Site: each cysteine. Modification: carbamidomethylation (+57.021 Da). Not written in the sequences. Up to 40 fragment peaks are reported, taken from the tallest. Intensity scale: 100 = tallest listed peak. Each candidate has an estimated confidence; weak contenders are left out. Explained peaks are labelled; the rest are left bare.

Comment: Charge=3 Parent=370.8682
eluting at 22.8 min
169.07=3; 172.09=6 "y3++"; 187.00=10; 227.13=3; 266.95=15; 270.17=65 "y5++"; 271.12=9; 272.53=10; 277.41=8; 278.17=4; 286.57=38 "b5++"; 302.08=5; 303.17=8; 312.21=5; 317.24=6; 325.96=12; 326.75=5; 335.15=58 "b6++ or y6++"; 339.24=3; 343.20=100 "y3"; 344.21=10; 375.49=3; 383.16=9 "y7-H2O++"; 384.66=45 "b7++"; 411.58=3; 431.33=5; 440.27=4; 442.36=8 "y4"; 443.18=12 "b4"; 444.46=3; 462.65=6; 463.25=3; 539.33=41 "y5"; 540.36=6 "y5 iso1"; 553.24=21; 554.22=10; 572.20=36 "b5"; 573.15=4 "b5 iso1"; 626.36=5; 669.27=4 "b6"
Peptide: NRGDEPVPVK
ID confidence: 99%
Lower-ranked matches: none found
Modifications: none; Formula: C47H79N15O16; Precursor error: -0.1 ppm; Intensity explained: 71%; Bond coverage: 4 of 9; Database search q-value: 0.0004; Protein: Large ribosomal subunit protein uL11 (rplK, Q600J6); Order not shown by the fragments: N1-D4, P8-K10

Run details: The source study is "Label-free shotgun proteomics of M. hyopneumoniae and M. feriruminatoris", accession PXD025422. The study covers Mesomycoplasma hyopneumoniae 232 and Mycoplasma feriruminatoris. Whole-proteome label-free shotgun comparison of a slow-growing mycoplasma (M. hyopneumoniae) and a fast-growing one (M. feriruminatoris) to study proteome features linked to growth rate. Cells of each species were grown in their own medium, lysed with urea or SDS buffer, with two biological replicates per condition and species. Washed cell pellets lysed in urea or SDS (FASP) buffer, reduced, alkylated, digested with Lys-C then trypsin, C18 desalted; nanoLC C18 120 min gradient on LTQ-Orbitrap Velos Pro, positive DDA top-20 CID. Recorded for this sample: strain: 232; material: cells; medium: Hayflick medium without glucose with 0.5% sodium pyruvate; time: 48 h growth. The proteins had been digested by trypsin. The instrument in this experiment was LTQ Orbitrap Velos; ions were fragmented by CID. Fragment masses are of low resolution, good to about 0.5 m/z.